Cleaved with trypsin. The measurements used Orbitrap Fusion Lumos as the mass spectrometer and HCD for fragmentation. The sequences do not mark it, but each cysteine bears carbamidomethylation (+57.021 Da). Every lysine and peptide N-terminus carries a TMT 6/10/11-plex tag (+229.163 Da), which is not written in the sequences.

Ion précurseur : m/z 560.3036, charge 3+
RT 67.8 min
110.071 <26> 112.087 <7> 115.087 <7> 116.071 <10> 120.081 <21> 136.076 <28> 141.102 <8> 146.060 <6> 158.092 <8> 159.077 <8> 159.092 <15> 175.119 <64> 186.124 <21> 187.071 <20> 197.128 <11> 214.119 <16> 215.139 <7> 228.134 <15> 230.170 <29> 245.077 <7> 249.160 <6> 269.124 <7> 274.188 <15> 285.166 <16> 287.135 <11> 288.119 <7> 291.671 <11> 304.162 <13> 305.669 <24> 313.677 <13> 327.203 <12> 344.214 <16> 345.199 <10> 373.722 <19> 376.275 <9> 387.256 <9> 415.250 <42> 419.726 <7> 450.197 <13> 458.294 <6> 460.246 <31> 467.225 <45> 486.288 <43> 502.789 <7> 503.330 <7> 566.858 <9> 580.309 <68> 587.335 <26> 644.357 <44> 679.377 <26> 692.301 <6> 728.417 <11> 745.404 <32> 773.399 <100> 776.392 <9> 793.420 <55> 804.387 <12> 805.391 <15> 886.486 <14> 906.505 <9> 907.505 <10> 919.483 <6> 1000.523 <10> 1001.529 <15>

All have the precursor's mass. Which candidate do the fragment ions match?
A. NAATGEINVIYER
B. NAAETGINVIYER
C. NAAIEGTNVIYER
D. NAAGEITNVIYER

It is A, NAATGEINVIYER. The b and y ions that match come to 15 for A, 13 for B, 12 for C and 11 for D.

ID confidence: confident, 99%
Peak labels:
mz,ion
175.119,y1
304.162,y2
467.225,y3
580.309,y4
679.377,y5
793.420,y6
906.505,y7
344.214,b1
415.250,b2
486.288,b3
587.335,b4
644.357,b5
773.399,b6
886.486,b7
1000.523,b8
158.092,y1-NH3
287.135,y2-NH3
450.197,y3-NH3
776.392,y6-NH3
387.256,a2
458.294,a3
745.404,a6
159.077,int(TG)
186.124,int(NV-CO)
187.071,int(GE)
214.119,int(NV)
228.134,int(IN)
288.119,int(TGE)
327.203,int(INV)
112.087,imm. R-NH3
136.076,imm. Y
230.170,whole tag
907.505,y7 iso1